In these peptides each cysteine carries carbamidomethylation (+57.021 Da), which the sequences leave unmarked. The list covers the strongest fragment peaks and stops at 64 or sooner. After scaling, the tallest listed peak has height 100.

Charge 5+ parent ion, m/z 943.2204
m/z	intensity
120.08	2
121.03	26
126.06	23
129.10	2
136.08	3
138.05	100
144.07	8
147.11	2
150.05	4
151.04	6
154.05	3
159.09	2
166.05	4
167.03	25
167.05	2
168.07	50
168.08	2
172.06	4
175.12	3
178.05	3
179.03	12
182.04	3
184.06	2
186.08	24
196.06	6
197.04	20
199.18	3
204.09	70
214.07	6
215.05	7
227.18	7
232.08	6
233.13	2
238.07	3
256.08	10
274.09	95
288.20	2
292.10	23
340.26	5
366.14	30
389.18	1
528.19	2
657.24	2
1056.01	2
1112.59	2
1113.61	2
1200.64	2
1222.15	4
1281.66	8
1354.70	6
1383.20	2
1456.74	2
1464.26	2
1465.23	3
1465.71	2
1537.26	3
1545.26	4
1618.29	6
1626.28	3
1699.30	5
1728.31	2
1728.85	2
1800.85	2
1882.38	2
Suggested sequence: ILILPSVTRN(+2350.83)ETGPYQCEIR via the M+2 peak
Reliability: highly likely
PTMs: an N-glycan of composition HexNAc4Hex5Fuc1NeuAc2 on N10
Identified fragments: 175.12 = y1 +R, 288.20 = y2 +I, 227.18 = b2 +IL, 340.26 = b3 +I, 199.18 = a2, 138.05 = oxonium HexNAc fragment, 144.07 = oxonium HexNAc fragment, 168.07 = oxonium HexNAc-2H2O, 186.08 = oxonium HexNAc-H2O, 204.09 = oxonium HexNAc, 274.09 = oxonium NeuAc-H2O, 292.10 = oxonium NeuAc, 366.14 = oxonium HexHexNAc, 528.19 = oxonium Hex2HexNAc, 657.24 = oxonium HexHexNAcNeuAc, 1281.66 = Y1++, 1354.70 = Y1+Fuc++, 1383.20 = Y2++, 1464.26 = Y3++, 1545.26 = Y4++, 1626.28 = Y5++, 389.18 = internal-PYQ, 136.08 = imm Y

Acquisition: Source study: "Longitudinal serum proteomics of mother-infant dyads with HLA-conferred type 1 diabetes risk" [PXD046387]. The sample derives from Homo sapiens. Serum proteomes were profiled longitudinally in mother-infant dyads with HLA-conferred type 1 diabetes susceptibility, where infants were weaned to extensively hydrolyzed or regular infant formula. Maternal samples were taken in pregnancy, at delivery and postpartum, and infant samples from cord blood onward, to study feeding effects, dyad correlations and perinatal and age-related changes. Serum diluted in 8 M urea, reduced (DTT), alkylated (IAA), trypsin digested, SepPak desalted; 500 ng on EASY-nLC 1200 with 40 cm C18 column, Q Exactive HF, data-dependent top-15 HCD. Experimental condition: material: serum; clinical group: HLA-conferred type 1 diabetes risk; time: time of delivery. The proteins had been digested by trypsin. Instrument: Q Exactive HF (fragmentation by HCD).